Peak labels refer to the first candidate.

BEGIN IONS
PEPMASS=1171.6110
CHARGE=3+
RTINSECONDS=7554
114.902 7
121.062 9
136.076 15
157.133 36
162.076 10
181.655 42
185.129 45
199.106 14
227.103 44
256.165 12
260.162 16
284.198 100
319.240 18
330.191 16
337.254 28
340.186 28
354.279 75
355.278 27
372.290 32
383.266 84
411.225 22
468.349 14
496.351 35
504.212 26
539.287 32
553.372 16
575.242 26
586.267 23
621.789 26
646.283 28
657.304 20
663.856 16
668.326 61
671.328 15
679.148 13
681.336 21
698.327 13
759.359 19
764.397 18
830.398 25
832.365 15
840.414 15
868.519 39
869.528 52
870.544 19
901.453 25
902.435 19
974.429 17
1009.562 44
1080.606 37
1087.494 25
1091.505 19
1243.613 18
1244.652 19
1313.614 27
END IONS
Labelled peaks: imm Y 136.08; a2 157.13; b2 185.13; internal AAL 256.17; y3 260.16; b3 284.20; internal PEI 340.19; b4 383.27; internal PEIA 411.23; b5 496.35; internal EPNY 504.21; internal PEIAQ 539.29; b6 553.37; internal PNYEAA 646.28; internal PEIAQE 668.33; b11 1009.56; b12 1080.61
Putative peptide: AIVVIGADGNVAYTELVPEIAQEPNYEAALAALGA
Estimated probability: 60%

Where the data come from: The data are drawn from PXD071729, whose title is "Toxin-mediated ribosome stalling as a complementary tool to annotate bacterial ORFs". Sampled organism(s): Mycobacterium tuberculosis H37Rv. Cultures induced with anhydrotetracycline 36 h, labelled with azidohomoalanine 12 h; newly synthesized proteins captured on alkyne click-chemistry resin, on-column trypsin digestion; label-free LC-MS/MS on Orbitrap Eclipse. The sample was digested using trypsin. The instrument in this experiment was Orbitrap Eclipse.